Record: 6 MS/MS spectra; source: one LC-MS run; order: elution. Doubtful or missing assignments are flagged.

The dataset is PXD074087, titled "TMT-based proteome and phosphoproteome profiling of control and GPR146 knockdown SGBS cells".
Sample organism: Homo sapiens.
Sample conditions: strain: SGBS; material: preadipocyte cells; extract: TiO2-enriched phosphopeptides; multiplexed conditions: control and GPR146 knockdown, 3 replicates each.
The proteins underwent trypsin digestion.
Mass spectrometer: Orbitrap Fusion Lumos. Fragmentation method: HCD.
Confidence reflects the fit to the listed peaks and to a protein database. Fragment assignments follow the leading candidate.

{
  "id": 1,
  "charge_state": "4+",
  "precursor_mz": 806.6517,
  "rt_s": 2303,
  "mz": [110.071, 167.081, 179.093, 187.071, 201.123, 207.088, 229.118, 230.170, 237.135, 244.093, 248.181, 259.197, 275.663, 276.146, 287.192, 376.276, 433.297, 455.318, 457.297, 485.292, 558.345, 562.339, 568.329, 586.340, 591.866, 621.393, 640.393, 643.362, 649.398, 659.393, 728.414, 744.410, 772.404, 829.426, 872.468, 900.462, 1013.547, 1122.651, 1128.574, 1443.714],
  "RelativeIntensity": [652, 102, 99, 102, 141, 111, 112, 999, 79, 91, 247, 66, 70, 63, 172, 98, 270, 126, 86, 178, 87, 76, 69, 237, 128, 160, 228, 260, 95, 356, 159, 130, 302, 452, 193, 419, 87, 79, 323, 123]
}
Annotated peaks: 376.276 is y1, 433.297 is y2, 562.339 is y3, 659.393 is y4, 287.192 is b1, 485.292 is b3, 586.340 is b4, 643.362 is b5, 772.404 is b6, 829.426 is b7, 900.462 is b8, 1013.547 is b9, 1128.574 is b10, 1443.714 is b13, 728.414 is y5-98, 591.866 is y7-98^2, 640.393 is y8-98^2, 568.329 is b4-18, 259.197 is a1, 457.297 is a3, 558.345 is a4, 744.410 is a6, 872.468 is a8, 187.071 is int(GE), 201.123 is int(LS), 229.118 is int(LD), 237.135 is int(VH), 244.093 is int(GEG), 455.318 is int(PK(tmt)), 110.071 is imm(H), 230.170 is whole tag
Best hit: (tmt)-GPTTGEGALDLSDVHS(ph)PPK(tmt)S(ph)PEGK(tmt) (confidence 95%)
Modifications: a TMT 6/10/11-plex tag on the N-terminus, phosphorylation on S16, a TMT 6/10/11-plex tag on K19, phosphorylation on S20 and a TMT 6/10/11-plex tag on K24 | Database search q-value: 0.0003 | Measured neutral mass: 3222.578 Da

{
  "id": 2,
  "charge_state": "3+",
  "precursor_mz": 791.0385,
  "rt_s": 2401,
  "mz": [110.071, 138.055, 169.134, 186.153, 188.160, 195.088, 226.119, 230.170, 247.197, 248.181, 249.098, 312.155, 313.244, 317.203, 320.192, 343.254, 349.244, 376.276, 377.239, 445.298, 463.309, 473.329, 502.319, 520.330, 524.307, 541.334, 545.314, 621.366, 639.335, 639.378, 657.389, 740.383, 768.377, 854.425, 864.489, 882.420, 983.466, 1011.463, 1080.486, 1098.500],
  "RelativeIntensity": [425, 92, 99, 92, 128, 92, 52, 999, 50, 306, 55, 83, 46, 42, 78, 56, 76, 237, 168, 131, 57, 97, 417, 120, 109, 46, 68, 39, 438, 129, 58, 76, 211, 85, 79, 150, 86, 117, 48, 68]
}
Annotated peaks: 376.276 is y1, 377.239 is b1, 524.307 is b2, 639.335 is b3, 768.377 is b4, 882.420 is b5, 1011.463 is b6, 1098.500 is b7, 445.298 is y2-98, 502.319 is y3-98, 639.378 is y4-98, 320.192 is y4-98^2, 864.489 is y6-98, 1080.486 is b7-18, 349.244 is a1, 740.383 is a4, 854.425 is a5, 983.466 is a6, 195.088 is int(HG), 226.119 is int(PQ), 312.155 is int(PVD), 110.071 is imm(H), 230.170 is whole tag
Best hit: (tmt)-FFDENESPVDPQHGS(ph)K(tmt) (confidence 90%) or (tmt)-FFDENES(ph)PVDPQHGSK(tmt) (confidence 10%)
Too few site-determining ions to place the modification firmly.
Modifications: a TMT 6/10/11-plex tag on the N-terminus, phosphorylation on S15 and a TMT 6/10/11-plex tag on K16 | Measured neutral mass: 2370.094 Da

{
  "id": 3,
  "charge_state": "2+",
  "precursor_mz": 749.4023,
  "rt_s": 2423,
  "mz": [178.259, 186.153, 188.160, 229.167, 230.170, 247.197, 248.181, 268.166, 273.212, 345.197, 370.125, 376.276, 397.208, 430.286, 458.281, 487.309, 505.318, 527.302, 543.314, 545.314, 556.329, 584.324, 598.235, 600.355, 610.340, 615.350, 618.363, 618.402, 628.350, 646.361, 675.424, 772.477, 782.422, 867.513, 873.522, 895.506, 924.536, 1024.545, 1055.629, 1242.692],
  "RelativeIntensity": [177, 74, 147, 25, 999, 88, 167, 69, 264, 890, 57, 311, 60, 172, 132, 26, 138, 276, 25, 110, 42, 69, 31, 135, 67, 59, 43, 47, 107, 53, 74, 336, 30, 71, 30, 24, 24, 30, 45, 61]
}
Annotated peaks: 376.276 is y1, 505.318 is y2, 618.402 is y3, 675.424 is y4, 772.477 is y5, 345.197 is b1, 458.281 is b2, 545.314 is b3, 487.309 is y2-18, 1055.629 is y8-98, 527.302 is b3-18, 628.350 is b4-98, 782.422 is b6-98, 895.506 is b7-98, 1024.545 is b8-98, 430.286 is a2, 268.166 is int(PGL), 397.208 is int(PGLE), 230.170 is whole tag
Best hit: (tmt)-DLST(ph)PGLEK(tmt) (confidence 60%) or (tmt)-DLS(ph)TPGLEK(tmt) (confidence 35%)
Too few site-determining ions to place the modification firmly.
Measured neutral mass: 1496.790 Da

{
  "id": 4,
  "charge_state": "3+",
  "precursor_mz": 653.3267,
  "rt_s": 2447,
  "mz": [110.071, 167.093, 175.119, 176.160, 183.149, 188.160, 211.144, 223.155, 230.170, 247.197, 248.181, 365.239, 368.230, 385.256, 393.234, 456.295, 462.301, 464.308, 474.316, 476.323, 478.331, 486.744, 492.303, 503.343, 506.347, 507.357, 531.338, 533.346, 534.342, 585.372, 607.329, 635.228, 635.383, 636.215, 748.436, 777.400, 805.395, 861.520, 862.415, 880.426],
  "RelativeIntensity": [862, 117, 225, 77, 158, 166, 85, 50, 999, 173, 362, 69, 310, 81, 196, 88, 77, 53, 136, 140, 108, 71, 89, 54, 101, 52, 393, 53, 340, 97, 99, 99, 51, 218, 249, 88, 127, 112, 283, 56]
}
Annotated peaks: 175.119 is y1, 385.256 is y3, 585.372 is y5, 748.436 is y6, 861.520 is y7, 393.234 is b1, 492.303 is b2, 607.329 is b3, 368.230 is y3-17, 805.395 is b5-98, 862.415 is b6-98, 365.239 is a1, 464.308 is a2, 110.071 is imm(H), 230.170 is whole tag
Best hit: (tmt)-YVDS(ph)EGHLYTVPIR (confidence 99%)
Modifications: a TMT 6/10/11-plex tag on the N-terminus and phosphorylation on S4 | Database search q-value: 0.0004 | Measured neutral mass: 1956.958 Da

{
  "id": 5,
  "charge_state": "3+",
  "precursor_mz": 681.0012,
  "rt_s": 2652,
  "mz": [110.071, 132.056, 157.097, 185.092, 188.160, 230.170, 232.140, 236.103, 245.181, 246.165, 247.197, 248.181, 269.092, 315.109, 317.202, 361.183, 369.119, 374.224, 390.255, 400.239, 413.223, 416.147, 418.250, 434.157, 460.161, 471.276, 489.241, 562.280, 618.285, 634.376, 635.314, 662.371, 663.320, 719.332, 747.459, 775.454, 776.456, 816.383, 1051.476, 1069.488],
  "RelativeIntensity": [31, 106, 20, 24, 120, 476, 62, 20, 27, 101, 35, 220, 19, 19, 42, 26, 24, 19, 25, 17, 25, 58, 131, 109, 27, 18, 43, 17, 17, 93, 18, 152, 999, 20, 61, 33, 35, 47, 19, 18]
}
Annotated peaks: 232.140 is y2, 361.183 is y3, 489.241 is y4, 618.285 is y5, 719.332 is y6, 816.383 is y7, 317.202 is b1, 418.250 is b2, 662.371 is b4, 775.454 is b5, 1069.488 is y10-98, 400.239 is b2-18, 390.255 is a2, 634.376 is a4, 747.459 is a5, 230.170 is whole tag
Best hit: (tmt)-STPFIVPSS(ph)PTEQEGR (confidence 85%) or (tmt)-STPFIVPS(ph)SPTEQEGR (confidence 15%)
Too few site-determining ions to place the modification firmly.
Modifications: a TMT 6/10/11-plex tag on the N-terminus and phosphorylation on S9 | Measured neutral mass: 2039.982 Da

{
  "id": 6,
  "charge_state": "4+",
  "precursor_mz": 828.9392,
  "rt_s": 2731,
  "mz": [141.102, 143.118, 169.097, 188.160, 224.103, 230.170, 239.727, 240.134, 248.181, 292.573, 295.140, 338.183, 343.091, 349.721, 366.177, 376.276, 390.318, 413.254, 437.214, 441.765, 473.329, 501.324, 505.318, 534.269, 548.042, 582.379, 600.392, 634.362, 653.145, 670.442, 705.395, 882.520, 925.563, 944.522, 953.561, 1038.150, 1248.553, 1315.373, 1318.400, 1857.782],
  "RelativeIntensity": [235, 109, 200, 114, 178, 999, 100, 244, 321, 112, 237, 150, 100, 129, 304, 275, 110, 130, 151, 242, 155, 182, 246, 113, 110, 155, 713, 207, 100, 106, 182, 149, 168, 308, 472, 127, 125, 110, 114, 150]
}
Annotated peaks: 376.276 is y1, 505.318 is y2, 634.362 is y3, 705.395 is y4, 944.522 is y7, 501.324 is b3, 600.392 is b4, 882.520 is b8, 953.561 is b9, 582.379 is b4-18, 473.329 is a3, 925.563 is a9, 240.134 is int(AAP), 230.170 is whole tag
Best hit: (tmt)-LASVPAGGAVAVS(ph)AAPGSAAPAAGSAPAAAEEK(tmt) (confidence 35%) or (tmt)-LASVPAGGAVAVSAAPGSAAPAAGS(ph)APAAAEEK(tmt) (confidence 25%) or (tmt)-LASVPAGGAVAVSAAPGS(ph)AAPAAGSAPAAAEEK(tmt) (confidence 25%)
Too few site-determining ions to place the modification firmly.
Measured neutral mass: 3311.728 Da